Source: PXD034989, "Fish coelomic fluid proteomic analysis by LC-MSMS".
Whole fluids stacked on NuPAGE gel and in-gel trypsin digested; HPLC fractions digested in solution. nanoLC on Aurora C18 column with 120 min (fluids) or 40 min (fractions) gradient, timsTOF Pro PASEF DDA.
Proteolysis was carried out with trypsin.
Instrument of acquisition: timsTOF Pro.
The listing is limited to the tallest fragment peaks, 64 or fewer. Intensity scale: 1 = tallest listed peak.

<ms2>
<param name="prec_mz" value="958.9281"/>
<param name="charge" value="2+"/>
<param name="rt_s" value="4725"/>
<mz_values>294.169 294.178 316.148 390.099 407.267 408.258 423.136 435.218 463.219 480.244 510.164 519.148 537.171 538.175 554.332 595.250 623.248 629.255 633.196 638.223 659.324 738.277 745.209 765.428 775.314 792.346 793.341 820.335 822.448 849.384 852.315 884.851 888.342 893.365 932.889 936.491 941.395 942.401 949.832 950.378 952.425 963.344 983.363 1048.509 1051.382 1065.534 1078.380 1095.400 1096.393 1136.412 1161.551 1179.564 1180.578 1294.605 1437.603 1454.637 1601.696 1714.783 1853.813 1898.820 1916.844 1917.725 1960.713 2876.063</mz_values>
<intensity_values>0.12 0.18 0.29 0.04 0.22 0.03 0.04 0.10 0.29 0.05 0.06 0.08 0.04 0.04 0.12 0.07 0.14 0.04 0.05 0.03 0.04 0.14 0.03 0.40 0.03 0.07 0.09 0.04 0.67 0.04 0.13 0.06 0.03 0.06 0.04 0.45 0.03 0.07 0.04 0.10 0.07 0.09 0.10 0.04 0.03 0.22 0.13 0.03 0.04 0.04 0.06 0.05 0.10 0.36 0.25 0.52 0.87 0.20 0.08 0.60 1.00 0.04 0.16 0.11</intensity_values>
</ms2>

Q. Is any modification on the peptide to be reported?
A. Yes, it bears carbamidomethylation on C5.

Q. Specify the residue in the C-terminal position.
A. Lysine [K].

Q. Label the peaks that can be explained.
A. 294.178: y2, 316.148: b3, 407.267: y3, 423.136: int. FC[Carbamidomethyl]D, 463.219: b4, 519.148: int. C[Carbamidomethyl]DNE, 537.171: int. FC[Carbamidomethyl]DN, 554.332: y4, 595.250: a5, 623.248: b5, 738.277: b6, 765.428: y6, 792.346: y13-H2O²⁺, 822.448: y7, 849.384: y14-NH3²⁺, 852.315: b7, 936.491: y8, 963.344: b8-H2O, 1048.509: y9-NH3, 1065.534: y9, 1078.380: b9-NH3, 1095.400: b9, 1161.551: y10-H2O, 1179.564: y10, 1294.605: y11, 1437.603: y12-NH3, 1454.637: y12, 1601.696: y13, 1714.783: y14, 1916.844: prec

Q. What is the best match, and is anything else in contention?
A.
  SDIFC[Carbamidomethyl]DNENGPNFLFK [99%]

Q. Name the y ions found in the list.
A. y2, y3, y4, y6, y7, y8, y9, y10, y11, y12, y13 and y14.